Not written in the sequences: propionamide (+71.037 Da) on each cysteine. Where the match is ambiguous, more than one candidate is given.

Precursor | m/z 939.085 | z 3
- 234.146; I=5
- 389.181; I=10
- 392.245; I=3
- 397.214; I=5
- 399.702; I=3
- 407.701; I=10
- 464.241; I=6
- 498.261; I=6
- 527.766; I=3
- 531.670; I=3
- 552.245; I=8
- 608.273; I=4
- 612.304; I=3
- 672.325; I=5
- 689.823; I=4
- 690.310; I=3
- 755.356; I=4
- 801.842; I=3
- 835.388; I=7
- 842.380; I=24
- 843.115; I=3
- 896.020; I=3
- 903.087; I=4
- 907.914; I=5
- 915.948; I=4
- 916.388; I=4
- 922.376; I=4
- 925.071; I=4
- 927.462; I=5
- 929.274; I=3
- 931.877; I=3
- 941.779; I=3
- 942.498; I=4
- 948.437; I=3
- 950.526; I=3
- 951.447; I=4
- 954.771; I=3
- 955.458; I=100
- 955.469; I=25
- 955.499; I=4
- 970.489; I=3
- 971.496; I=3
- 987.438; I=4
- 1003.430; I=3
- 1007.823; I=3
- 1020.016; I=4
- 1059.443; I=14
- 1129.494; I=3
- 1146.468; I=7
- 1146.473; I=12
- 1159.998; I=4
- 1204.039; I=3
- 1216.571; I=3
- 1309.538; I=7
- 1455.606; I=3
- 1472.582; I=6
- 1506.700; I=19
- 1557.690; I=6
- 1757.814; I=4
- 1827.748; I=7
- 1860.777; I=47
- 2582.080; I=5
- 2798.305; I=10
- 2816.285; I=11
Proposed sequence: TREDGPWIPYQYYSGSCENTYSK
Certainty: highly likely
PTMs: only the fixed ones
Share of listed intensity explained: 58%
Bond coverage: 10 of 22
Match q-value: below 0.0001
Protein match: Laminin subunit gamma-1 (LAMC1, P11047)
Protein's organism: Homo sapiens
Assignments: b8 = 955.458, y15 = 1860.777, b7 = 842.380, b12 = 1506.700, y9 = 1059.443, y10 = 1146.473, int(PYQ) = 389.181, int(PYQY) = 552.245, y11 = 1309.538, b13^2 = 835.388, y4 = 498.261, y12 = 1472.582, b21 = 2582.080, b11^2 = 672.325, y3 = 397.214, y2 = 234.146, y15-NH3^2 = 922.376, y16^2 = 987.438, y5 = 612.304

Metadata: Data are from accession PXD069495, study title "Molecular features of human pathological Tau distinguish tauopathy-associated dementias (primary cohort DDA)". The sample material stems from Homo sapiens. Experimental condition: material: cerebral cortex; clinical group: Alzheimer disease; extract: sarkosyl-insoluble fraction. Digest: trypsin. The experiment used timsTOF Pro as its mass spectrometer.